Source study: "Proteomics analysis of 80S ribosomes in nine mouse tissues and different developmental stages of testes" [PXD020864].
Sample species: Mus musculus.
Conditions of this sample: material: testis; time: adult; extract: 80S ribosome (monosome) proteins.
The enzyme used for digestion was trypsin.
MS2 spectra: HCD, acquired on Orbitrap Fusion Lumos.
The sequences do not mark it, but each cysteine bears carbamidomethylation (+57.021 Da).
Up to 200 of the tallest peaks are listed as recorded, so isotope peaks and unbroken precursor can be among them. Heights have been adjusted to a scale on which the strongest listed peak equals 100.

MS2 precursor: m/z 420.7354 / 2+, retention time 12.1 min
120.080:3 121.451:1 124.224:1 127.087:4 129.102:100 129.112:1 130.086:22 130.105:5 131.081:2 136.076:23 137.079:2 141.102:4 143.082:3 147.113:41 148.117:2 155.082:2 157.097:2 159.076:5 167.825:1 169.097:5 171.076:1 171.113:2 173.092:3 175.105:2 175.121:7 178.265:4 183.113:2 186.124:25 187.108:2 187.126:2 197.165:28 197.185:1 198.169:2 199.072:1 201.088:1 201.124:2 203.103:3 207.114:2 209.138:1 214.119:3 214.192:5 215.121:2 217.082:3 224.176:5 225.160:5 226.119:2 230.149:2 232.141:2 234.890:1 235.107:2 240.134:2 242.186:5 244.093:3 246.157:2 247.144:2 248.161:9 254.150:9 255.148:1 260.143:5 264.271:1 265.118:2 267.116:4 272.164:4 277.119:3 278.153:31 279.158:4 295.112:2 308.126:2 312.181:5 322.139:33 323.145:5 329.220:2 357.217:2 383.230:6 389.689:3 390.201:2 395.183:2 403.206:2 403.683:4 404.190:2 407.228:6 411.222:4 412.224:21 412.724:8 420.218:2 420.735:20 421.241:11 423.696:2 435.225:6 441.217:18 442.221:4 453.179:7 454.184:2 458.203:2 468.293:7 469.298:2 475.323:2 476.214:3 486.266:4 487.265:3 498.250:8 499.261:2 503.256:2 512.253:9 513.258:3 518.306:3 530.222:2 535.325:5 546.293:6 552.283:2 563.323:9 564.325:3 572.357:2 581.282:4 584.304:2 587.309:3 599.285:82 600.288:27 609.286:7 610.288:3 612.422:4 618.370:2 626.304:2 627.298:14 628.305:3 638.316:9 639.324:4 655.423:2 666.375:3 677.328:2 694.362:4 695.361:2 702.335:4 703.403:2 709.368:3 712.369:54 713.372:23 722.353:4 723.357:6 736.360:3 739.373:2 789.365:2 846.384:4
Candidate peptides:
* KISAYMK (very strong, 99%)
Modifications: none
Molecular formula: C38H65N9O10S
Monoisotopic mass: 839.4575 Da
Mass error: -1.5 ppm
Bonds covered: 6 of 6
Measured neutral mass: 839.456 Da
Labelled peaks: {"129.102": "y1-H2O", "130.086": "y1-NH3", "130.105": "y1-H2O M+1", "131.081": "int. SA-CO", "136.076": "imm(Y)", "137.079": "imm(Y) M+1", "147.113": "y1", "148.117": "y1 M+1", "159.076": "int. SA", "183.113": "int. IS-H2O", "201.124": "int. IS", "207.114": "int. AY-CO", "214.192": "a2", "224.176": "b2-H2O", "225.160": "b2-NH3", "235.107": "int. AY", "242.186": "b2", "260.143": "y2-H2O", "267.116": "int. YM-CO", "278.153": "y2", "279.158": "y2 M+1", "295.112": "int. YM", "322.139": "int. SAY", "323.145": "int. SAY M+1", "329.220": "b3", "383.230": "b4-NH3", "412.224": "parent-NH3 2+", "412.724": "parent-NH3 2+ M+1", "420.735": "parent 2+", "421.241": "parent 2+ M+1", "435.225": "int. ISAY", "441.217": "y3", "442.221": "y3 M+1", "453.179": "int. SAYM", "454.184": "int. SAYM M+1", "512.253": "y4", "513.258": "y4 M+1", "535.325": "a5", "546.293": "b5-NH3", "563.323": "b5", "564.325": "b5 M+1", "599.285": "y5", "600.288": "y5 M+1", "677.328": "b6-NH3", "694.362": "b6", "695.361": "b6 M+1", "712.369": "y6", "713.372": "y6 M+1"}